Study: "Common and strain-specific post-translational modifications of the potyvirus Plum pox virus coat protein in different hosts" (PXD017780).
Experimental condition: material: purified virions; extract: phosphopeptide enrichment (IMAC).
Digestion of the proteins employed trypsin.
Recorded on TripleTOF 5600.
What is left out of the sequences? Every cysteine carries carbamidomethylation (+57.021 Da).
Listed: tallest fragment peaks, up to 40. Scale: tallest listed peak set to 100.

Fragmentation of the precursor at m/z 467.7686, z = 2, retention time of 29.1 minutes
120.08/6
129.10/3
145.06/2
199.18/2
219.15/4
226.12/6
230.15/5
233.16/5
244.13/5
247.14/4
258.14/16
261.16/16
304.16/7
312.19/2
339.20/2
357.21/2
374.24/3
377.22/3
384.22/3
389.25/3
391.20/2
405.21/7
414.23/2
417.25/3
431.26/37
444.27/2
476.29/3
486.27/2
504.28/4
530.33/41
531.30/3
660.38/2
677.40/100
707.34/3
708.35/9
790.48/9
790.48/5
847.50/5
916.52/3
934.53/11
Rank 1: SGIFVGLNK
Estimated probability: 0.50
Competing matches: SGLFVGINK (confidence 0.50)
Observed mass: 933.523 Da
Annotated peaks for the first candidate: 677.40 = y6 | 530.33 = y5 | 431.26 = y4 | 258.14 = b3 | 261.16 = y2 | 934.53 = p | 304.16 = int FVG | 405.21 = b4 | 120.08 = immonium F | 230.15 = a3 | 244.13 = y2-NH3 | 847.50 = y8 | 790.48 = y7 | 219.15 = int FV-CO | 504.28 = b5 | 247.14 = int FV | 374.24 = y3 | 384.22 = int VGLN | 129.10 = y1-H2O | 377.22 = a4 | 476.29 = a5 | 417.25 = int GIFV | 145.06 = b2 | 339.20 = y6++ | 486.27 = b5-H2O | 660.38 = y6-NH3 | 414.23 = y4-NH3 | 357.21 = y3-NH3